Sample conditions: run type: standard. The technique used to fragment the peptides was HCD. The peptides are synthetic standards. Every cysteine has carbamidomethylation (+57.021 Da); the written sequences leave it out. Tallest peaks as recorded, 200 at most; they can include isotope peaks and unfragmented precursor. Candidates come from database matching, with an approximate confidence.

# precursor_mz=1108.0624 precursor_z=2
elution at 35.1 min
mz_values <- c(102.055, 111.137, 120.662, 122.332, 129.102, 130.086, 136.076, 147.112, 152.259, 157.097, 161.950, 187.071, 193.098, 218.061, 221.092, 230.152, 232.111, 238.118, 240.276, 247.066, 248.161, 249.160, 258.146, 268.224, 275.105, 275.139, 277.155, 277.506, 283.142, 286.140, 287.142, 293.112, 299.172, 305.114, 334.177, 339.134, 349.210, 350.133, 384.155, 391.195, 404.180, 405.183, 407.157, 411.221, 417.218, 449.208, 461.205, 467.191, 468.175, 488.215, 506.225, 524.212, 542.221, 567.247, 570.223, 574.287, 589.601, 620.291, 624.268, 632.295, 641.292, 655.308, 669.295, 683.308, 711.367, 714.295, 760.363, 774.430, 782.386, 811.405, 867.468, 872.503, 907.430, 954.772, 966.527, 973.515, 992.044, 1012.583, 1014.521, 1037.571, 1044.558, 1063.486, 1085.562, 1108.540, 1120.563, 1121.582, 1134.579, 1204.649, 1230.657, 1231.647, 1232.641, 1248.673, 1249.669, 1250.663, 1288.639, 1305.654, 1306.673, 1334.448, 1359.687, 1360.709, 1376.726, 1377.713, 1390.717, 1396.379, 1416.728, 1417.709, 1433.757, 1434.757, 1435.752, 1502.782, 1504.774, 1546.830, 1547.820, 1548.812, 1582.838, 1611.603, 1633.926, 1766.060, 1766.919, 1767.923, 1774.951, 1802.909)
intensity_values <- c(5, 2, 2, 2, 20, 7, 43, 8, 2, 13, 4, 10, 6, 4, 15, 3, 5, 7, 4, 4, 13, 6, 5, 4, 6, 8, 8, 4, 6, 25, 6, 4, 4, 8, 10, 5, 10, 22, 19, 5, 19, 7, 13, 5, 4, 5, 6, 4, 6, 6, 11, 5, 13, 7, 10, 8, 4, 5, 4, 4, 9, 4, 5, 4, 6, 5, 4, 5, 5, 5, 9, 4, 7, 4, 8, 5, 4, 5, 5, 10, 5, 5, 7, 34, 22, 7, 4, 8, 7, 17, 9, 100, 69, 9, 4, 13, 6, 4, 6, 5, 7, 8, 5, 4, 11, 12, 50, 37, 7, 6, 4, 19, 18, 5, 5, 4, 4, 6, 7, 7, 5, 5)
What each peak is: y1 +K at 147.11; y2 +T at 248.16; y3 +T at 349.21; y6 +TNF at 711.37; y7 +R at 867.47; y8 +V at 966.53; y9 +A at 1037.57; y11 +PN at 1248.67; y12 +Q at 1376.73; y13 +G at 1433.76; y14 +L at 1546.83; y16 +GY at 1766.92; b2 +VG at 157.10; b3 +E at 286.14; b4 +Y at 449.21; b5 +G at 506.23; b6 +Y at 669.30; b7 +L at 782.39; b14 at 1504.77; y1-NH3 at 130.09; y2-H2O at 230.15; y10-NH3 at 1134.58; y11-H2O at 1230.66; y11-NH3 at 1231.65; y12-NH3 at 1359.69; y13-NH3 at 1416.73; b5-H2O at 488.22; a2 at 129.10; a3 at 258.15; a6 at 641.29; int. GE at 187.07; int. YG-CO at 193.10; int. YG at 221.09; int. YL-CO at 249.16; int. EY-H2O at 275.11; int. YL at 277.16; int. GQP at 283.14; int. EY at 293.11; int. LGQ at 299.17; int. GYL at 334.18; int. GEY at 350.13; int. YGY at 384.16; int. GYLG at 391.20; int. GEYG at 407.16; E immonium at 102.06; Y immonium at 136.08; b3 isotope at 287.14; y11-NH3 isotope at 1232.64; y11 isotope at 1249.67; y11 2nd isotope at 1250.66; y13 isotope at 1434.76; y13 2nd isotope at 1435.75; y14 isotope at 1547.82; y14 2nd isotope at 1548.81; y16 isotope at 1767.92
Peptide: VGEYGYLGQPNAVRTNFTTK
Probability correct: 99%
Modifications: none
Formula: C99H151N27O31
Theoretical neutral mass: 2214.1069 Da
Mass error: +1.5 ppm
Explained intensity: 64%
Bond coverage: 15 of 19
Observed mass: 2214.110 Da
Order taken from the database: V1-G2, P10-N11, T15-F17